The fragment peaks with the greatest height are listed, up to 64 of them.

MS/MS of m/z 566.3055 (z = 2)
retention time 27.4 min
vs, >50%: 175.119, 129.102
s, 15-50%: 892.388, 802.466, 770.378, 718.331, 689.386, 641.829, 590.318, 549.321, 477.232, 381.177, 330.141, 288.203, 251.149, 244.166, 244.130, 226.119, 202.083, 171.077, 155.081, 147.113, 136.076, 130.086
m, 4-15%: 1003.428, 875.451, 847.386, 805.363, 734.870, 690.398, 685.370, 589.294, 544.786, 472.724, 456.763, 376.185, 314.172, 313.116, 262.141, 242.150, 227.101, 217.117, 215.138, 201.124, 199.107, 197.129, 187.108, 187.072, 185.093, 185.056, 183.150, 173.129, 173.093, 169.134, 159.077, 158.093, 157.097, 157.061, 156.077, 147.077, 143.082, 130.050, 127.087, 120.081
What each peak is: 147.113 (y(1) +K); 262.141 (y(2) +D); 376.185 (y(3) +N); 477.232 (y(4) +T); 590.318 (y(5) +I); 689.386 (y(6) +V); 802.466 (y(7) +I); 202.083 (b(2) +SN); 330.141 (b(3) +Q); 129.102 (y(1)-H2O); 130.086 (y(1)-NH3); 244.130 (y(2)-H2O); 456.763 (y(8)-H2O^2+); 185.056 (b(2)-NH3); 313.116 (b(3)-NH3)
Top hit: SNQIVITNDK [very high]
Molecular formula: C47H82N14O18
Error: +2.9 ppm
Order not shown by the fragments: S1-N2

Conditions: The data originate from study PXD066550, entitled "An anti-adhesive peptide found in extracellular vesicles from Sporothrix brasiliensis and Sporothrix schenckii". This one is from Sporothrix sp. Extracellular vesicles were isolated from two sporotrichosis agents, Sporothrix brasiliensis and Sporothrix schenckii, grown on solid medium, and their protein cargo was characterised by label-free proteomics to find shared and species-specific components. Three biological replicates per species were run, mostly in technical duplicate. The protease used was trypsin. Acquired on Orbitrap Exploris 480 with HCD.